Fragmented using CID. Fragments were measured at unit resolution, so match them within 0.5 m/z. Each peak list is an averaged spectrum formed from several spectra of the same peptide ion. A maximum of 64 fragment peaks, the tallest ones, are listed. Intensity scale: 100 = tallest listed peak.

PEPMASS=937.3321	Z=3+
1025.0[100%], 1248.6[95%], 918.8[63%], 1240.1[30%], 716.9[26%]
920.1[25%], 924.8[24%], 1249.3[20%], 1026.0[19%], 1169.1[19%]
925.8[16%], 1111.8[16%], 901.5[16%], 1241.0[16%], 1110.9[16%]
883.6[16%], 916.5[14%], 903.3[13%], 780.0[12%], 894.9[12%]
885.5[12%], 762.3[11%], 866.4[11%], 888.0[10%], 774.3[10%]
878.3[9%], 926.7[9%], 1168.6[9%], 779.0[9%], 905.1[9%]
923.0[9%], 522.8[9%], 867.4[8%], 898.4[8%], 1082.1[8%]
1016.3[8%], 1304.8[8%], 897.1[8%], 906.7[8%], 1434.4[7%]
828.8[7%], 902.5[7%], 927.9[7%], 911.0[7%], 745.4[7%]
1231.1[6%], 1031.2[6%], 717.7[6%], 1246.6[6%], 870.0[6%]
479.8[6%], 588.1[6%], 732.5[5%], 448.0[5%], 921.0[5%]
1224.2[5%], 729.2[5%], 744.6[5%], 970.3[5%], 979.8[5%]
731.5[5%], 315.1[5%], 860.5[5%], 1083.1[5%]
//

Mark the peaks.
731.5	y_5
860.5	y_6
522.8	y_8^2
716.9	y_12^2
774.3	y_13^2
918.8	y_15^2
1025.0	y_17^2
1110.9	y_19^2
1168.6	y_20^2
1248.6	y_21^2
315.1	b_2
762.3	b_6
883.6	b_15^2

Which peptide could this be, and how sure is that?
WQC(cam)DGDPDC(cam)EDGSDESPEQC(cam)HMR, probability 99%

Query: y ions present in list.
y5, y6, y8, y12, y13, y15, y17, y19, y20 and y21.

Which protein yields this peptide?
Very low-density lipoprotein receptor (Vldlr, P98166), residues 89 to 111.